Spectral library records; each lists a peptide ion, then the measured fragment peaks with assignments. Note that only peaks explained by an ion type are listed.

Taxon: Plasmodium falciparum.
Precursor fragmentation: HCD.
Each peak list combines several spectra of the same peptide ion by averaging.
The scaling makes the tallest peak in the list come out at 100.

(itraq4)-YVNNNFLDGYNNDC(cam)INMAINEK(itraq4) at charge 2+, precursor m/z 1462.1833
Peak: 136.077, Intensity: 25 = imm(Y)
Peak: 145.109, Intensity: 35 = cleaved tag
Peak: 280.180, Intensity: 4 = a(1)
Peak: 291.217, Intensity: 100 = y(1)
Peak: 308.174, Intensity: 25 = b(1)
Peak: 344.122, Intensity: 10 = int(NND)
Peak: 389.148, Intensity: 13 = int(DC(cam)I)
Peak: 402.250, Intensity: 13 = y(2)-H2O
Peak: 407.244, Intensity: 12 = b(2)
Peak: 420.261, Intensity: 15 = y(2)
Peak: 521.286, Intensity: 13 = b(3)
Peak: 534.304, Intensity: 37 = y(3)
Peak: 607.332, Intensity: 7 = a(4)
Peak: 635.332, Intensity: 18 = b(4)
Peak: 647.392, Intensity: 12 = y(4)
Peak: 718.428, Intensity: 14 = y(5)
Peak: 732.353, Intensity: 8 = b(5)-NH3
Peak: 749.375, Intensity: 19 = b(5)
Peak: 868.446, Intensity: 8 = a(6)
Peak: 879.422, Intensity: 4 = b(6)-NH3
Peak: 896.450, Intensity: 15 = b(6)
Peak: 963.508, Intensity: 9 = y(7)
Peak: 1124.556, Intensity: 8 = b(8)
Conf.: secure, 99%